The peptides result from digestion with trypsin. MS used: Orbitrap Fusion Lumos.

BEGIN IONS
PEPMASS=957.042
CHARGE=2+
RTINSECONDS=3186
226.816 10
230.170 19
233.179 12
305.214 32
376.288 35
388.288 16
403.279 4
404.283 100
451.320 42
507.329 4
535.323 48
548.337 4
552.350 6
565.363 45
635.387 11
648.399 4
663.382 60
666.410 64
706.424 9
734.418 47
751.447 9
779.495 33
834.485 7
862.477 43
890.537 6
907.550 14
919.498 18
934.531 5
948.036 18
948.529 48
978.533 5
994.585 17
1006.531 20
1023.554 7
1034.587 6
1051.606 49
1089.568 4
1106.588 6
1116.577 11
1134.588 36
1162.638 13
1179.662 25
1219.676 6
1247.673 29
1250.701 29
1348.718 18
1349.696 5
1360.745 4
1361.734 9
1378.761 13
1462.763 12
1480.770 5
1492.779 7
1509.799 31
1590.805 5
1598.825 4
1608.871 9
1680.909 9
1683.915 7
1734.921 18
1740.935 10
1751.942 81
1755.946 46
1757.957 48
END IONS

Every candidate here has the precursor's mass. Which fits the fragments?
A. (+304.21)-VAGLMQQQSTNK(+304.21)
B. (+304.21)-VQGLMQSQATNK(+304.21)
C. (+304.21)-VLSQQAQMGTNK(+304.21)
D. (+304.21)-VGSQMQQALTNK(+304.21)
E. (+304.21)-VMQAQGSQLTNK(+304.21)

Candidate E.

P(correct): 0.99
Labelled peaks: 305.214: whole tag; 376.288: a1; 404.283: b1; 451.320: y1; 507.329: a2; 535.323: b2; 548.337: y2-17; 565.363: y2; 635.387: a3; 648.399: y3-18; 663.382: b3; 666.410: y3; 706.424: a4; 734.418: b4; 779.495: y4; 834.485: a5; 862.477: b5; 907.550: y5; 919.498: b6; 948.036: prec-18^2; 948.529: prec-17^2; 978.533: a7; 994.585: y6; 1006.531: b7; 1034.587: y7-17; 1051.606: y7; 1106.588: a8; 1116.577: b8-18; 1134.588: b8; 1162.638: y8-17; 1179.662: y8; 1219.676: a9; 1247.673: b9; 1250.701: y9; 1348.718: b10; 1360.745: y10-18; 1361.734: y10-17; 1378.761: y10; 1462.763: b11; 1492.779: y11-17; 1509.799: y11